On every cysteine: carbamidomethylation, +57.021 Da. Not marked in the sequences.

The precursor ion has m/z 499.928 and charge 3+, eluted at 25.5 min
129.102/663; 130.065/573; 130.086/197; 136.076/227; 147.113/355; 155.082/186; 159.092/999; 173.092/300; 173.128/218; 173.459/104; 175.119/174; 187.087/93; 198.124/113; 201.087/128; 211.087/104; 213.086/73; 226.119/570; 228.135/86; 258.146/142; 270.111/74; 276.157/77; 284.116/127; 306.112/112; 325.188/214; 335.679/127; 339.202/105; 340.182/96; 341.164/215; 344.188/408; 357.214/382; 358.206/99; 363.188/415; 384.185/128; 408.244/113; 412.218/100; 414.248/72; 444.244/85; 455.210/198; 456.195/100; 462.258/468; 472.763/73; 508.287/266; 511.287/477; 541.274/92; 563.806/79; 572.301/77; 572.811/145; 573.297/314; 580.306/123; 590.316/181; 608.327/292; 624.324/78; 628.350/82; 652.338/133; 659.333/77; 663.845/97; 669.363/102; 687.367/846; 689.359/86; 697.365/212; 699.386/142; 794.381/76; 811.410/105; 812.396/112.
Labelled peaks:
* 147.113 = y1 +K
* 276.157 = y2 +E
* 363.188 = y3 +S
* 462.258 = y4 +V
* 590.316 = y5 +Q
* 687.367 = y6 +P
* 344.188 = y6++
* 357.214 = b3 +KLD
* 511.287 = b5 +PG
* 697.365 = b6 +W
* 811.410 = b7 +N
* 129.102 = y1-H2O
* 130.086 = y1-NH3
* 258.146 = y2-H2O
* 173.092 = y3-H2O++
* 444.244 = y4-H2O
* 572.301 = y5-H2O
* 573.297 = y5-NH3
* 669.363 = y6-H2O
* 335.679 = y6-NH3++
* 339.202 = b3-H2O
* 794.381 = b7-NH3
* 155.082 = internal PG
* 198.124 = internal PQ-CO
* 213.086 = internal DP
* 226.119 = internal PQ
* 228.135 = internal QV
* 270.111 = internal DPG
* 325.188 = internal PQV
* 341.164 = internal PGW
* 412.218 = internal PQVS
* 159.092 = immonium W
ID: KLDPGWNPQVSEK
Assignment confidence: almost certain
Chemical formula: C67H104N18O21
Theoretical neutral mass: 1496.7623 Da
Explained intensity: 66%
Bonds covered: 9 of 12
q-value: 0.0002
Taxon: Mus musculus
Order taken from the database: K1-D3, P4-G5

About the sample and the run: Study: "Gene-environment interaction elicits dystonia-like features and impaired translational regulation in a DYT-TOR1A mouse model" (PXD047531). The material is from Mus musculus. The study tests whether a peripheral nerve crush injury triggers dystonia-like movement in mice carrying the DYT-TOR1A knock-in mutation, compared with wild-type mice. Cortex, striatum and cerebellum from injured and naive animals were profiled by proteomics as part of a multi-omic analysis. Experimental condition: material: cerebral cortex; treatment: naive (no nerve injury); fraction: 5. enzyme=trypsin. Instrument: Orbitrap Fusion; fragmentation: HCD.